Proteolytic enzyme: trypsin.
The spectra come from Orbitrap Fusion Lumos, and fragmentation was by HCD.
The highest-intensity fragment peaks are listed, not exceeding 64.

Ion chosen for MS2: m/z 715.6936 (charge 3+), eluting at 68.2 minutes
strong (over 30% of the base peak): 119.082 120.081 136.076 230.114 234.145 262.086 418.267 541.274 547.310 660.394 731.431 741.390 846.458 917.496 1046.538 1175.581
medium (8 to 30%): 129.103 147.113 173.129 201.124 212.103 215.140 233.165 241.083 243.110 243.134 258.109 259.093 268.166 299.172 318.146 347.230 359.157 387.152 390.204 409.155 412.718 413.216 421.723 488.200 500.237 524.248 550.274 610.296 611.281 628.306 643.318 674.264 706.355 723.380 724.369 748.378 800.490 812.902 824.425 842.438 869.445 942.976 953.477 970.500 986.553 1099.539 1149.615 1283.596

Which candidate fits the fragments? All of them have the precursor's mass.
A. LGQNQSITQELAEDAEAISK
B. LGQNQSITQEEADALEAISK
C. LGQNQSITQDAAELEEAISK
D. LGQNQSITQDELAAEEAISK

The answer is B. Compare the matched b and y ions: 15 for A, 19 for B, 13 for C and 13 for D.

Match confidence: confident
Fragment assignments:
- 147.113: y1
- 234.145: y2
- 347.230: y3
- 418.267: y4
- 547.310: y5
- 660.394: y6
- 731.431: y7
- 846.458: y8
- 917.496: y9
- 1046.538: y10
- 1175.581: y11
- 299.172: b3
- 413.216: b4
- 541.274: b5
- 628.306: b6
- 741.390: b7
- 842.438: b8
- 970.500: b9
- 1099.539: b10
- 129.103: y1-H2O
- 201.124: y4-NH3++
- 643.318: y12-H2O++
- 524.248: b5-NH3
- 610.296: b6-H2O
- 611.281: b6-NH3
- 723.380: b7-H2O
- 724.369: b7-NH3
- 824.425: b8-H2O
- 953.477: b9-NH3
- 212.103: int TQ-H2O
- 215.140: int IT
- 230.114: int TQ
- 241.083: int EE-H2O
- 243.110: int QN
- 243.134: int LE
- 258.109: int QE
- 259.093: int EE
- 359.157: int TQE
- 387.152: int QEE
- 488.200: int TQEE